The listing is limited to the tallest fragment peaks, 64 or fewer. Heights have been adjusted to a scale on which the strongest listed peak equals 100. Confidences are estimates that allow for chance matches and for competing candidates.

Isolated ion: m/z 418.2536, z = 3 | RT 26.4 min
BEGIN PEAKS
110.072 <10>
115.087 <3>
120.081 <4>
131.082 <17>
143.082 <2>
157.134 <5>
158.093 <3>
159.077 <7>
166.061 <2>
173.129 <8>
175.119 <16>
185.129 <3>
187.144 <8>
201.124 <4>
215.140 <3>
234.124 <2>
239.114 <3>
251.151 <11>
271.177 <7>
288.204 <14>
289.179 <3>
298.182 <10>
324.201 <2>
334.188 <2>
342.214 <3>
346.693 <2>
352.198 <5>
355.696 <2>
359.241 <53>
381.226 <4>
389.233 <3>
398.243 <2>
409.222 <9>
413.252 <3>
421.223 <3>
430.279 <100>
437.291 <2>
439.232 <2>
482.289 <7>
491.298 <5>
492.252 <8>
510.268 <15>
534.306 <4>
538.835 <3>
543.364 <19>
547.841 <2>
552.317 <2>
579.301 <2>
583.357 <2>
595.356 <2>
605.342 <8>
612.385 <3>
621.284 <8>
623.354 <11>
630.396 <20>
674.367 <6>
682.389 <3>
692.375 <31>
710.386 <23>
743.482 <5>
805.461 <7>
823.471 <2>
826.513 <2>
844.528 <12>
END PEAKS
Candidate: SALHTLSLAAIR
Estimated confidence: 0.99
Next best: none in contention
Elemental formula: C55H97N17O16; Calculated monoisotopic mass: 1251.7299 Da; Share of listed intensity explained: 89%; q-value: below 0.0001; From protein: Glutamyl-tRNA(Gln) amidotransferase subunit A (gatA, Q72DX1); Protein positions: 2-13; Observed mass: 1251.739 Da
Ion assignments: y4 (430.279) | y3 (359.241) | b7-H2O (692.375) | b7 (710.386) | y6 (630.396) | y5 (543.364) | a2 (131.082) | y1 (175.119) | b5 (510.268) | y2 (288.204) | y8 (844.528) | b6 (623.354) | internal-LH (251.151) | Imm-H (110.072) | b4 (409.222) | internal-LS-CO (173.129) | internal-TL-CO (187.144) | b6-H2O (605.342) | y9-H2O^2 (482.289) | b8-H2O (805.461) | b2 (159.077) | y2-NH3 (271.177) | y7 (743.482) | y9^2 (491.298) | internal-AL-CO (157.134) | internal-LHT (352.198) | a4 (381.226) | internal-LS (201.124) | internal-AA-CO (115.087) | internal-AL (185.129) | y4-NH3 (413.252) | y10-H2O^2 (538.835) | a7 (682.389) | internal-HT (239.114) | y1-NH3 (158.093) | internal-TL (215.140) | y3-NH3 (342.214) | y6-H2O (612.385) | b8 (823.471) | internal-HTLS (439.232) | a6 (595.356) | internal-AA (143.082) | y10^2 (547.841) | y8-H2O (826.513) | b7-H2O^2 (346.693) | internal-LHT-H2O (334.188) | b7^2 (355.696) | y11^2 (583.357)

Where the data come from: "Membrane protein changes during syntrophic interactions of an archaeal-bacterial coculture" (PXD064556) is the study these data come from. Species in the dataset: Nitratidesulfovibrio vulgaris str. Hildenborough and Methanococcus maripaludis S2. Experimental condition: material: whole cells; medium: CCMA medium, anaerobic, 37 °C; time: stationary phase. Protease: trypsin. Precursors were fragmented using HCD; instrument: Orbitrap Exploris 480.